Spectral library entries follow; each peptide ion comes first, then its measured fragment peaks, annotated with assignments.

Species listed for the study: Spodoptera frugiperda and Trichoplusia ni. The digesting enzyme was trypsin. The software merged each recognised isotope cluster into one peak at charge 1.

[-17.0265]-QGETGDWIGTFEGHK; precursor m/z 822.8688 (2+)
110.072:23 [H immonium]  120.081:73 [F immonium]  129.103:18 [y1-H2O]  130.087:8 [y1-NH3]  136.076:14  147.113:16 [y1]  159.091:22 [W immonium]  159.113:14  175.119:35  185.092:8
187.108:40  195.090:9 [int. GH]  213.085:7  215.103:28  217.082:8  221.059:9  244.166:8  245.076:11  266.159:8 [y2-H2O]  274.103:39 [int. TGD]
283.111:15  284.172:15 [y2]  298.101:11 [b3]  311.105:37  315.177:19  341.191:21 [y3]  359.192:11  362.172:9  363.131:12  368.127:22
379.175:24  381.140:17 [b4-H2O]  399.151:31 [b4]  414.246:13  435.152:7  438.164:18 [b5-H2O]  456.171:9 [b5]  470.236:11 [y4]  478.244:14  542.303:12
553.187:19 [b6-H2O]  571.198:43 [b6]  582.223:11  601.274:9  606.300:14  617.307:9 [y5]  629.266:15  651.322:39  655.387:13  718.354:9 [y6]
719.383:9  757.248:12  757.366:9 [y7-H2O]  775.374:100 [y7]  784.432:17  888.459:38 [y8]  899.457:45  926.921:11  963.459:23  1055.547:39
1074.541:19 [y9]  1119.546:16  1218.584:21  1365.636:9
Match probability: 99%

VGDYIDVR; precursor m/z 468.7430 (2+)
110.072:2  112.087:1 [R-NH3 immonium]  120.081:10  129.102:11 [a2]  130.086:1  136.076:16 [Y immonium]  142.098:2  147.113:1  156.077:1  157.097:14 [b2]
158.091:4 [y1-NH3]  169.133:1  175.119:20 [y1]  187.108:2 [int. DV-CO]  200.139:2  209.103:1  215.102:2 [int. DV]  249.160:3 [int. YI-CO]  251.103:12 [int. DY-CO]  257.161:5 [y2-NH3]
272.124:14 [b3]  274.187:100 [y2]  277.154:1 [int. YI]  279.097:3 [int. DY]  308.124:1  336.119:5 [int. GDY]  372.188:3 [y3-NH3]  389.214:10 [y3]  392.182:3 [int. DYI]  403.196:1
407.193:3  451.266:1  485.270:1 [y4-NH3]  502.299:8 [y4]  517.273:2  588.312:2  658.416:2  665.361:25 [y5]  780.388:14 [y6]  819.394:3 [y7-H2O]
837.409:43 [y7]
Match probability: 99%

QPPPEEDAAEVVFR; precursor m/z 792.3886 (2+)
110.071:7  120.081:6 [F immonium]  126.055:2  129.102:4  130.087:2  136.076:4  147.113:4  158.092:2 [y1-NH3]  171.113:3  174.067:6
175.119:16 [y1]  180.113:11  181.097:17  185.165:2  187.071:4 [int. DA]  195.113:6 [int. PP]  197.128:3  198.124:6 [a2]  199.108:5 [int. PE-CO]  201.124:3
208.108:33 [b2-H2O]  209.092:22 [b2-NH3]  212.103:3  215.139:7  225.123:3  226.118:3 [b2]  227.102:6 [int. PE]  286.139:5  296.160:3  305.160:3 [b3-H2O]
306.143:5 [b3-NH3]  322.187:4 [y2]  324.155:8 [int. PPE]  356.145:3 [int. PEE]  402.246:3  421.257:4 [y3]  453.200:5 [int. PPEE]  471.171:3 [int. PEED]  490.229:3  520.325:7 [y4]
568.224:6 [int. PPEED]  574.294:2  649.369:5 [y5]  720.405:8 [y6]  801.364:2  833.391:7  906.468:12 [y8]  930.417:2  938.413:3  1009.494:6
1017.497:2 [y9-H2O]  1035.510:13 [y9]  1037.495:2  1067.470:2  1067.630:2  1116.489:4  1146.541:4 [y10-H2O]  1164.549:10 [y10]  1244.583:3 [b12-H2O]  1261.604:40 [y11]
1340.643:3 [y12-H2O]  1358.657:100 [y12]  1455.714:2 [y13]  1565.758:8
Match probability: 99%

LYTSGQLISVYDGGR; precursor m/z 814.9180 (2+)
110.072:48  112.087:7 [R-NH3 immonium]  120.081:15  129.102:26  130.087:13  136.076:91 [Y immonium]  147.113:23  157.133:8  158.092:8 [y1-NH3]  159.113:7
171.076:9 [int. TS-H2O]  175.119:31 [y1]  183.056:17  185.129:16  186.087:8 [int. GQ]  189.087:10 [int. TS]  244.166:9  249.160:71 [a2]  258.145:15  265.118:12 [int. YT]
273.136:12  276.157:9  277.155:41 [b2]  289.162:100 [y3]  296.140:12  298.103:8  298.212:12  301.130:15  344.133:8  367.180:9
374.168:10 [int. TSGQ]  375.228:8  378.204:9 [b3]  386.205:8 [int. SGQL]  399.233:16  404.189:10 [y4]  430.186:7  461.165:7  466.245:7  567.253:27 [y5]
575.291:15  589.224:9  632.300:7 [b6-H2O]  658.415:7  666.318:15 [y6]  753.352:98 [y7]  777.350:11  810.448:8  866.436:71 [y8]  878.403:18
953.551:10  955.394:14  979.521:47 [y9]  1090.547:7 [y10-NH3]  1107.579:13 [y10]  1164.602:33 [y11]  1171.563:7  1230.723:24  1251.633:37 [y12]  1254.590:10
1352.682:37 [y13]  1499.906:14  1610.943:12  1628.951:100
Match probability: 99%

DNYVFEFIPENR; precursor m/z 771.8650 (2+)
112.087:1 [R-NH3 immonium]  120.081:8 [F immonium]  129.102:2  136.076:36 [Y immonium]  143.045:1  147.113:1  157.061:1  158.092:2 [y1-NH3]  175.119:14 [y1]  185.056:5
195.040:2  200.103:2  202.082:7 [a2]  203.066:1  212.067:7 [b2-H2O]  213.051:7 [b2-NH3]  219.149:2 [int. VF-CO]  227.102:3 [int. PE]  230.077:100 [b2]  233.165:2
235.144:6 [int. YV-CO]  245.077:2  247.144:3 [int. VF]  249.124:3 [int. FE-CO]  263.139:3 [int. YV]  272.135:7 [y2-NH3]  277.117:12 [int. FE]  289.162:24 [y2]  341.145:3 [int. PEN]  348.119:7
358.172:2  365.145:10 [a3]  375.130:3 [b3-H2O]  376.113:2 [b3-NH3]  376.183:5  393.140:45 [b3]  418.203:2 [y3]  424.186:7 [int. FEF]  429.177:2  432.257:4
447.188:6  455.224:4  464.216:2 [a4]  475.184:3 [b4-NH3]  480.220:1  481.206:3  492.208:6 [b4]  495.188:2  498.231:20 [y4-NH3]  515.257:65 [y4]
594.254:2  595.324:4  622.250:1 [b5-NH3]  628.341:16 [y5]  639.278:2 [b5]  751.291:1 [b6-NH3]  775.409:30 [y6]  886.441:4 [y7-H2O]  904.452:25 [y7]  1015.501:2
1034.496:2 [y8-NH3]  1051.520:74 [y8]  1150.590:20 [y9]  1313.660:2 [y10]
Match probability: 99%